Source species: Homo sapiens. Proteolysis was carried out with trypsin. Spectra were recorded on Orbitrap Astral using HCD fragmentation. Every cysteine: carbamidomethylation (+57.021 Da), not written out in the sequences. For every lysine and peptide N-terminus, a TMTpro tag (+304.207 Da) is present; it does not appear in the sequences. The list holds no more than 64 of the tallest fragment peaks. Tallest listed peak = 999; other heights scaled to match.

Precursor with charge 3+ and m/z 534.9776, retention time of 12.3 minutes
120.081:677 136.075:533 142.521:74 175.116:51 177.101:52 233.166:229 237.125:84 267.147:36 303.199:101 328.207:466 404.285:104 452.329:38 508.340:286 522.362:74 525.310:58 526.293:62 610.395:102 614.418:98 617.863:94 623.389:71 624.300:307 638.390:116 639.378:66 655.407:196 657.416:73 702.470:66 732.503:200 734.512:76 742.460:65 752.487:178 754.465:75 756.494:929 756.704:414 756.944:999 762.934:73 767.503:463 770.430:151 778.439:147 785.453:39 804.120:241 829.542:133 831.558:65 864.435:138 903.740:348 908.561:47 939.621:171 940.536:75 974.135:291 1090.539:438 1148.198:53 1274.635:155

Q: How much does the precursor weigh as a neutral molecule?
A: It comes to 1601.911 Da, via (m/z − 1.00728) × 3.

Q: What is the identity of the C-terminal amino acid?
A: That is lysine (K).

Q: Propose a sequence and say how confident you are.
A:
* GYLFYFGK | 85%
* something unlisted | 15%

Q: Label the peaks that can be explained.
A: imm F at 120.081 | imm Y at 136.075 | y3++ at 328.207 | y2+ at 508.340 | b2+ at 525.310 | a3+ at 610.395 | b3+ at 638.390 | y3+ at 655.407 | b4+ at 785.453

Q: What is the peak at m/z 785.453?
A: What appears at m/z 785.453 is b4+, namely the first 4 residues (GYLF), charge 1+.

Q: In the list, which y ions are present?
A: y2 and y3.

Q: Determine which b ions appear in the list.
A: b2, b3 and b4.